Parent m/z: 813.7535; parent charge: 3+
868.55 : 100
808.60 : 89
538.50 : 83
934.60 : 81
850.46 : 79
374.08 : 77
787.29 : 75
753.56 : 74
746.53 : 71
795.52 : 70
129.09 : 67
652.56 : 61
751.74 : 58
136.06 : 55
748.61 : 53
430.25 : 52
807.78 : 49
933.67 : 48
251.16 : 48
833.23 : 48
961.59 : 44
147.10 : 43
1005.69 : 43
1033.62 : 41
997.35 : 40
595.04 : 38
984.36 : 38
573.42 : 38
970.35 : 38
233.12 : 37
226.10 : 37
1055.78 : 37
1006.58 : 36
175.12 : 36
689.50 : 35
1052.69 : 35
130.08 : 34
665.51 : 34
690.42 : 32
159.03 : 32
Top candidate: ADLEQRHPQLDCVFTLAQNLK (prob. 99%)
Formula: C106H171N31O33S
Theoretical neutral mass: 2438.2376 Da
Precursor error: +0.4 ppm
Intensity explained: 39%
Backbone bonds with an ion: 9 of 20
Peak labels:
868.55 : 100 [?]
808.60 : 89 [?]
538.50 : 83 [b9²⁺]
934.60 : 81 [y8]
850.46 : 79 [b7]
374.08 : 77 [?]
787.29 : 75 [?]
753.56 : 74 [b13²⁺]
746.53 : 71 [?]
795.52 : 70 [y14²⁺]
129.09 : 67 [y1-H2O]
652.56 : 61 [b11²⁺]
751.74 : 58 [y19³⁺]
136.06 : 55 [?]
748.61 : 53 [?]
430.25 : 52 [?]
807.78 : 49 [parent-H2O³⁺]
933.67 : 48 [?]
251.16 : 48 [?]
833.23 : 48 [?]
961.59 : 44 [?]
147.10 : 43 [y1]
1005.69 : 43 [?]
1033.62 : 41 [y9]
997.35 : 40 [?]
595.04 : 38 [b10²⁺]
984.36 : 38 [?]
573.42 : 38 [y5]
970.35 : 38 [?]
233.12 : 37 [?]
226.10 : 37 [?]
1055.78 : 37 [?]
1006.58 : 36 [?]
175.12 : 36 [?]
689.50 : 35 [?]
1052.69 : 35 [?]
130.08 : 34 [?]
665.51 : 34 [?]
690.42 : 32 [?]
159.03 : 32 [a2]

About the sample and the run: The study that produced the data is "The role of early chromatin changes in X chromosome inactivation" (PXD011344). The analysed material came from Mus musculus. The sample: strain: TX1072 female embryonic stem cell line or derived clone; material: embryonic stem cell nuclear extract; extract: anti-FLAG immunoprecipitation, on-bead digest. Proteolysis: trypsin. The instrument in this experiment was Orbitrap Fusion; ions were fragmented by HCD. MS2 resolution: low (0.5 m/z tolerance).